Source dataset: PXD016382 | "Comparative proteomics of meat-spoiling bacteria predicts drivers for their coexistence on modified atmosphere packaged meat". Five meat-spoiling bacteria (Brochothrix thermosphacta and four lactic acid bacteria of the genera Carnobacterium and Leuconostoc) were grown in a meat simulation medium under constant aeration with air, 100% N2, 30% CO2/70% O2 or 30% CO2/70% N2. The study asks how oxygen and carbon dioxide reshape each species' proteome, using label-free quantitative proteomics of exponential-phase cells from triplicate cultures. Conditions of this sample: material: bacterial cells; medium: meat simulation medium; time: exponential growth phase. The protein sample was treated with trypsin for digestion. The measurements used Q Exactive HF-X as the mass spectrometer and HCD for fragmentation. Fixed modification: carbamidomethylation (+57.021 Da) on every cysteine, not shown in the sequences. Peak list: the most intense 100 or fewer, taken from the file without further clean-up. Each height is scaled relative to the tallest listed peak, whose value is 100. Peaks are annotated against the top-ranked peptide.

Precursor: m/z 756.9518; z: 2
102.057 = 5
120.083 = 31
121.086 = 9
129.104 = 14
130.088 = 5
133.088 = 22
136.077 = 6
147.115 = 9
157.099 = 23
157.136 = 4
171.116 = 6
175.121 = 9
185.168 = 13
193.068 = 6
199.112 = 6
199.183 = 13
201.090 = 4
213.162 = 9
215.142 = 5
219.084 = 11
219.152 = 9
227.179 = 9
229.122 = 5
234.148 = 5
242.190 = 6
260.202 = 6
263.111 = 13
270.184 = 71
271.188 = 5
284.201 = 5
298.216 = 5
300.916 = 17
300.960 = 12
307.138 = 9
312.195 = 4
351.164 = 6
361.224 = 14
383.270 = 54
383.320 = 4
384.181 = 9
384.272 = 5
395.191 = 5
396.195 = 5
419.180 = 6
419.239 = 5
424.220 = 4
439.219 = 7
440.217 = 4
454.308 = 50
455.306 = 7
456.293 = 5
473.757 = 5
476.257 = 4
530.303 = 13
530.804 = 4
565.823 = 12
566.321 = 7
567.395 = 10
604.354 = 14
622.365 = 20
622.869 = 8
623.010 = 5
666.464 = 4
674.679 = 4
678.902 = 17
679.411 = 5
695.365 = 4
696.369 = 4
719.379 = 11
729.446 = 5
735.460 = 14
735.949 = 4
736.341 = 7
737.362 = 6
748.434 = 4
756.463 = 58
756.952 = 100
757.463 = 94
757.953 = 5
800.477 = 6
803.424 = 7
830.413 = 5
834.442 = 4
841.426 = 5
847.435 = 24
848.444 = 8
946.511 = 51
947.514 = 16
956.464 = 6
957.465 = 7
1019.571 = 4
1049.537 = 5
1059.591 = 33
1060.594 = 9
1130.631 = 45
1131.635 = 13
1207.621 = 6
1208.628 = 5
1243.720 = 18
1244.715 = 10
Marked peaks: 175.12 (y1 +R) | 361.22 (y3 +SV) | 476.26 (y4 +D) | 604.35 (y5 +K) | 719.38 (y6 +D) | 847.44 (y7 +Q) | 424.22 (y7(2+)) | 946.51 (y8 +V) | 473.76 (y8(2+)) | 1059.59 (y9 +I) | 530.30 (y9(2+)) | 1130.63 (y10 +A) | 565.82 (y10(2+)) | 1243.72 (y11 +L) | 622.37 (y11(2+)) | 678.90 (y12(2+) +I) | 157.10 (b1 +[Carbamyl]-L) | 270.18 (b2 +I) | 383.27 (b3 +L) | 454.31 (b4 +A) | 567.40 (b5 +I) | 666.46 (b6 +V) | 830.41 (y7-NH3) | 129.10 (a1) | 242.19 (a2) | 748.43 (parent-NH3(2+)) | 756.95 (parent(2+)) | 185.17 (internal IV-CO) | 199.18 (internal IL-CO) | 213.16 (internal IV) | 227.18 (internal IL) | 284.20 (internal AIV) | 298.22 (internal ILA) | 271.19 (b2 isotope) | 384.27 (b3 isotope) | 530.80 (y9(2+) isotope) | 566.32 (y10(2+) isotope) | 622.87 (y11(2+) isotope) | 848.44 (y7 isotope) | 947.51 (y8 isotope) | 1060.59 (y9 isotope) | 1131.64 (y10 isotope) | 1244.72 (y11 isotope)
Best hit: [Carbamyl]-LILAIVQDKDSVR
How sure: highly likely
Modified residues: carbamylation on the N-terminus
Theoretical neutral mass: 1511.8671 Da
Mass error: +14.5 ppm
Cleavages seen: 11 of 12
Protein match: Cyclic-di-AMP receptor (CKN69_07375, A0A4R9CJ64)
Neutral mass: 1511.889 Da
Order taken from the database: S11-V12